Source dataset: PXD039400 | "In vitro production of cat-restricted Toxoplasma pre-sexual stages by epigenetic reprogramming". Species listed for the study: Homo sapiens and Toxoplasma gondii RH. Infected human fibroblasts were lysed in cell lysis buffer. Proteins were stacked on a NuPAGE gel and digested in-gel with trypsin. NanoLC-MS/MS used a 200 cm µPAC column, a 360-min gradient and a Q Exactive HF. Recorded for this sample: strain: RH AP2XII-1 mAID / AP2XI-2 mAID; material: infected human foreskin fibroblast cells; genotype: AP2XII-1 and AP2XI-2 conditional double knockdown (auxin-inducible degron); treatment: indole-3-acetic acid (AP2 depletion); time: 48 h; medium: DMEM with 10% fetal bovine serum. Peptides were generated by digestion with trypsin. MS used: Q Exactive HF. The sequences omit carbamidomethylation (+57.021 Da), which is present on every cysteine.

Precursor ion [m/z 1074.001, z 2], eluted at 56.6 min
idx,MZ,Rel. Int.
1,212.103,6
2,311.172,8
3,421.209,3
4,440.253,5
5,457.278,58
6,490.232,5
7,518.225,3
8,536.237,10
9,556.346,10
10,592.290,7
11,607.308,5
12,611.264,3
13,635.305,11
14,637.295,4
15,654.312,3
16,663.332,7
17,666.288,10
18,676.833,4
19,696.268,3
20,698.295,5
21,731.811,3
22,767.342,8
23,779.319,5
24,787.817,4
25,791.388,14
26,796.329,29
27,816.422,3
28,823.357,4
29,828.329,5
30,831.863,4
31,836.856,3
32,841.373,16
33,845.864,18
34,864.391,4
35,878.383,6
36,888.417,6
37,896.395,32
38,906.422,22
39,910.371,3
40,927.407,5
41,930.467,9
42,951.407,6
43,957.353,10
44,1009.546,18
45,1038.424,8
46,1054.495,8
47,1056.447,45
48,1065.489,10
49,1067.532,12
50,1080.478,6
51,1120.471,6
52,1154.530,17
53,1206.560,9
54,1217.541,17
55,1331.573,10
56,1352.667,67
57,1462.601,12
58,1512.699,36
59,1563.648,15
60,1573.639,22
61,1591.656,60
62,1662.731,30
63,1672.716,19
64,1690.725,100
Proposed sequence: KYEDVCPTSHNMEVPNVK
Estimated confidence: high
Modifications: only the fixed ones | Intensity explained: 66% | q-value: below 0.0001 | Taxon: Toxoplasma gondii | Residues the ladder does not order: K1-E3, P7-S9, P15-N16, V17-K18
What each peak is: 457.28 = y4; 556.35 = y5; 816.42 = y7; 930.47 = y8; 1067.53 = y9; 1352.67 = y12; 676.83 = y12++; 1512.70 = y13; 421.21 = b3; 536.24 = b4; 635.31 = b5; 1080.48 = b9; 1217.54 = b10; 1331.57 = b11; 666.29 = b11++; 1462.60 = b12; 731.81 = b12++; 1591.66 = b13; 796.33 = b13++; 1690.73 = b14; 845.86 = b14++; 951.41 = b16++; 440.25 = y4-NH3; 518.23 = b4-H2O; 1573.64 = b13-H2O; 787.82 = b13-NH3++; 1672.72 = b14-H2O; 836.86 = b14-H2O++; 607.31 = a5; 1662.73 = a14; 1065.49 = p-NH3++; 212.10 = PN internal; 311.17 = VPN internal